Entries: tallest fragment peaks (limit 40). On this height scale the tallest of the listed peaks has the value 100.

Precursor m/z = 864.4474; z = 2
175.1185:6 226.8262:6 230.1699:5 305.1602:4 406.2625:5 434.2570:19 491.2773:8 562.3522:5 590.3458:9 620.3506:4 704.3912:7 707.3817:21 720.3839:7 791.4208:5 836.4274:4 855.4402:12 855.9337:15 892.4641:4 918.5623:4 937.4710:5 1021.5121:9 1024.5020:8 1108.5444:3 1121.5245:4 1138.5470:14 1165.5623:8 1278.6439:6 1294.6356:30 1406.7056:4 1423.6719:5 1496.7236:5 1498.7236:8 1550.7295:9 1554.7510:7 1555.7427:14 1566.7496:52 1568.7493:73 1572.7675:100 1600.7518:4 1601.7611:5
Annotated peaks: 175.1185 = y1 +R; 620.3506 = y5; 707.3817 = y6 +S; 836.4274 = y7 +E; 937.4710 = y8 +T; 1024.5020 = y9 +S; 1138.5470 = y10 +N; 1294.6356 = y12 +GV; 434.2570 = b1 +[TMTpro]-E; 491.2773 = b2 +G; 590.3458 = b3 +V; 704.3912 = b4 +N; 791.4208 = b5 +S; 892.4641 = b6 +T; 1021.5121 = b7 +E; 1108.5444 = b8 +S; 1165.5623 = b9 +G; 1278.6439 = b10 +L; 1406.7056 = b11 +Q; 305.1602 = y2-NH3; 1121.5245 = y10-NH3; 406.2625 = a1; 562.3522 = a3; 855.4402 = prec-H2O++; 855.9337 = prec-NH3++
Best candidate: [TMTpro]-EGVNSTESGLQFR
Assignment confidence: confident, 99%
Other contenders: none
Calculated monoisotopic mass: 1726.8811 Da
Error: -0.5 ppm
Matched intensity: 42%
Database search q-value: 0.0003
Neutral mass: 1726.880 Da

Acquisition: Enzyme used for proteolysis: trypsin. Mass spectrometer: Orbitrap Fusion Lumos.